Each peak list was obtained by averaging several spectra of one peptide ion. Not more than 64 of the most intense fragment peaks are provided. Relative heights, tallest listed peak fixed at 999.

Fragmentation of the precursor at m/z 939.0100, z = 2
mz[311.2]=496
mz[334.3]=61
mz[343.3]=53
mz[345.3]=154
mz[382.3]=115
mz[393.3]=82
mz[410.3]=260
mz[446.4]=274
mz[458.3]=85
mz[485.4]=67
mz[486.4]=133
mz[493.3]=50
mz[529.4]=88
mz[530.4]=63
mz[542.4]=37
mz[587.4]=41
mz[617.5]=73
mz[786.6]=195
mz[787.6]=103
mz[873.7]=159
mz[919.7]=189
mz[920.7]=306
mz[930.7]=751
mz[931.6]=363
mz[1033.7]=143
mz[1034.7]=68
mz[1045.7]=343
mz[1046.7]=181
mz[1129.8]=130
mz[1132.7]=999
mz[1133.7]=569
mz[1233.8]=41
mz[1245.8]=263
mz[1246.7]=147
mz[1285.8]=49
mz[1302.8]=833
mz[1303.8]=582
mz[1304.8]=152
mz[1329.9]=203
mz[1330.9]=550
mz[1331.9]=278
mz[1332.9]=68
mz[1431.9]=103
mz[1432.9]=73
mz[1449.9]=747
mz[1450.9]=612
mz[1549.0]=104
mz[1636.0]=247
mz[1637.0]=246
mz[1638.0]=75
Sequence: IQSVFGLSDGSGLAVTVAR
How sure: very high
Calculated mass: 1876.0054 Da
Backbone bonds with an ion: 12 of 18
Ion assignments:
ion	m/z
y3	345.3
y4	446.4
y8	786.6
y9	873.7
y10	930.7
y11	1045.7
y12	1132.7
y13	1245.8
y14	1302.8
y15	1449.9
y16	1549.0
y17	1636.0
b15	1431.9
y14-NH3	1285.8
b3-H2O	311.2
b4-H2O	410.3
a9	919.7
a13	1233.8
y8 isotope	787.6
y10 isotope	931.6
y11 isotope	1046.7
y12 isotope	1133.7
y13 isotope	1246.7
y14 isotope	1303.8
y15 isotope	1450.9
y17 isotope	1637.0

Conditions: The sample under study is from Zea mays. Frag. method: HCD. Fragment tolerance: 0.5 m/z.